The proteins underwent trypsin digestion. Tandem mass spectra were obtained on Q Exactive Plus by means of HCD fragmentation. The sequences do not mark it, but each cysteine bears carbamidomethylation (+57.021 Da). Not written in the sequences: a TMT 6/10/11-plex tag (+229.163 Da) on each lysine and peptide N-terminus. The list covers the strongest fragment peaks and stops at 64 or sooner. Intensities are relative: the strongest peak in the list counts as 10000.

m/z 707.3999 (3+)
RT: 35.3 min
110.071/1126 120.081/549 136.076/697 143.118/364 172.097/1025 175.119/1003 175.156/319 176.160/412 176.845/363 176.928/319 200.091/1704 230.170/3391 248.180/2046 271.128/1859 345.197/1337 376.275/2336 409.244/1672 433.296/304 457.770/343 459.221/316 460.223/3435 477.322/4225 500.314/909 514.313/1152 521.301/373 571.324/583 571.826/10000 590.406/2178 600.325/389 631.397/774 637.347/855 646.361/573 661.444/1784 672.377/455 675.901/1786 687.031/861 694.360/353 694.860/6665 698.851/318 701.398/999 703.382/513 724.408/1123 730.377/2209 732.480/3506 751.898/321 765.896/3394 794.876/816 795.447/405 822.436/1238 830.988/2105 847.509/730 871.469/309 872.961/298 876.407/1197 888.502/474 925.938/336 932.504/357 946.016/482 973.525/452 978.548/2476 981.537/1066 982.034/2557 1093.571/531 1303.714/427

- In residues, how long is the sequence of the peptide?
  A total of 13 residues.

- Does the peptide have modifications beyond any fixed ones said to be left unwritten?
  Modifications to report: none.

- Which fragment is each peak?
  376.28 is y1; 477.32 is y2; 590.41 is y3; 661.44 is y4; 732.48 is y5; 847.51 is y6; 978.55 is y7; 1093.57 is y8; 1303.71 is y10; 830.99 is y11²⁺; 888.50 is y12²⁺; 345.20 is b1; 460.22 is b2; 409.24 is b3²⁺; 457.77 is b4²⁺; 514.31 is b5²⁺; 571.83 is b6²⁺; 637.35 is b7²⁺; 694.86 is b8²⁺; 730.38 is b9²⁺; 765.90 is b10²⁺; 822.44 is b11²⁺; 872.96 is b12²⁺; 701.40 is precursor-H2O³⁺; 230.17 is whole tag

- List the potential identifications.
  {"DDKPIDMDAAITK": 0.99}